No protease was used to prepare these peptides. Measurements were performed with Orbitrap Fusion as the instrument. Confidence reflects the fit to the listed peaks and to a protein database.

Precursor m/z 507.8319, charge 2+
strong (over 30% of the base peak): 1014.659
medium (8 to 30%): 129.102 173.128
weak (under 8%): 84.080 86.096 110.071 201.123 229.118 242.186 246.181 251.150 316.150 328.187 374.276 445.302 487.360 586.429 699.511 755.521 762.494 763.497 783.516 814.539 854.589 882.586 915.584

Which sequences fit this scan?
1. SLDIVLKKV: almost certain

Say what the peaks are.
y2 246.181
y3 374.276
y4 487.360
y5 586.429
y6 699.511
y7 814.539
b2 201.123
b3 316.150
a2 173.128
precursor 1014.659
internal DIV 328.187
imm(K-NH3) 84.080
imm(L/I) 86.096

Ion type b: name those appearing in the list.
b2 and b3.

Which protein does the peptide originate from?
PRKCA-binding protein (PICK1, Q9NRD5), residues 113 to 121.

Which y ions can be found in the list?
y2, y3, y4, y5, y6 and y7.

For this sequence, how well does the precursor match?
Theory gives m/z 507.8315; the error is then +0.8 ppm.